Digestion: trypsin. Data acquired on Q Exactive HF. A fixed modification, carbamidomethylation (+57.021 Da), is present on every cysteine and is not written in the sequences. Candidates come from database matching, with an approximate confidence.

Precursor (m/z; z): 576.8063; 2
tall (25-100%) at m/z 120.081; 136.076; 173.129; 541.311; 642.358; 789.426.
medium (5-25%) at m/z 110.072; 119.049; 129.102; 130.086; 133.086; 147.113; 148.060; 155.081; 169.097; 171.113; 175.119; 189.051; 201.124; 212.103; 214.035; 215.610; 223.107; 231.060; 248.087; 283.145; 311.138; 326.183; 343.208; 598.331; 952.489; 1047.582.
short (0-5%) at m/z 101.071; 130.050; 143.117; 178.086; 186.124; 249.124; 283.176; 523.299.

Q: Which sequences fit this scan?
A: SLYFTPTPAR (prob. 99%)

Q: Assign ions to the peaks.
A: immonium F at 120.081 | immonium Y at 136.076 | int PA at 169.097 | a(2) at 173.129 | y(1) at 175.119 | b(2) at 201.124 | int FT at 249.124 | int YF-28 at 283.145 | int YF at 311.138 | y(3)-17 at 326.183 | y(3) at 343.208 | y(5)-18 at 523.299 | y(5) at 541.311 | y(6) at 642.358 | y(7) at 789.426 | y(8) at 952.489

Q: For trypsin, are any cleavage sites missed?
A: No missed sites.

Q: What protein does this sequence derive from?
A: Nuclear mitotic apparatus protein 1 (Numa1, E9Q7G0), residues 1754 to 1763.

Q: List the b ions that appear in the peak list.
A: b2.

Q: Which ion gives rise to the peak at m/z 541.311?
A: m/z 541.311 represents y(5), namely the last 5 residues (PTPAR), charge 1+.